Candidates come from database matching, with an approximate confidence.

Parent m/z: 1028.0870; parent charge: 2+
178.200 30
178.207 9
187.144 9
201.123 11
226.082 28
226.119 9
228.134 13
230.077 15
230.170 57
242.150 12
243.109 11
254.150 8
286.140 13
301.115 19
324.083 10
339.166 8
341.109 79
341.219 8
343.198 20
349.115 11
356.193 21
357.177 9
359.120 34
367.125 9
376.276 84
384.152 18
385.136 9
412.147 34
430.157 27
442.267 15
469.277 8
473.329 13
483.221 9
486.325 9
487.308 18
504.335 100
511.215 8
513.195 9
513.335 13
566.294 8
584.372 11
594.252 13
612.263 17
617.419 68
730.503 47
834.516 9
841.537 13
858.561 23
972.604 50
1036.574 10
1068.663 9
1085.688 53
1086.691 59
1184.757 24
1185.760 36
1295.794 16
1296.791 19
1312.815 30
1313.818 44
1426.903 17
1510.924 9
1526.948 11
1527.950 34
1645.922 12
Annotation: 376.28 is y1, 504.34 is y2, 617.42 is y3, 730.50 is y4, 858.56 is y5, 972.60 is y6, 1085.69 is y7, 1184.76 is y8, 1312.82 is y9, 1526.95 is y11, 359.12 is b3, 430.16 is b4, 486.33 is y2-H2O, 487.31 is y2-NH3, 841.54 is y5-NH3, 1068.66 is y7-NH3, 584.37 is y8-NH3++, 1295.79 is y9-NH3, 226.08 is b2-H2O, 341.11 is b3-H2O, 412.15 is b4-H2O, 511.22 is b5-H2O, 612.26 is b6-H2O, 201.12 is internal VT, 228.13 is internal QV, 230.08 is internal ND, 242.15 is internal IQ, 243.11 is internal NQ, 286.14 is internal DAV, 301.12 is internal NDA, 341.22 is internal IQV, 343.20 is internal TIQ, 356.19 is internal LNQ, 442.27 is internal VTIQ, 469.28 is internal LNQL, 230.17 is whole tag, 1086.69 is y7 13C, 1296.79 is y9-NH3 13C, 1313.82 is y9 13C
Putative peptide: ENDAVTIQVLNQLIQK(+229.16)
Confidence in the match: confident, 99%
Other contenders: none
PTMs: a TMT 6/10/11-plex tag on K16
Precursor error: +1.0 ppm
Bonds covered: 12 of 15
Source protein: Vacuolar protein sorting-associated protein 35 (Vps35, Q9EQH3)
Protein positions: 734-749
Protein's organism: Mus musculus
Neutral mass: 2054.159 Da
Residues the ladder does not order: E1-D3, T6-I7

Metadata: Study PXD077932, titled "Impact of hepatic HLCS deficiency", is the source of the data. Origin (species): Mus musculus. Proteolytic enzyme: trypsin. The fragmentation method was HCD, and the measurements were made on Orbitrap Fusion Lumos.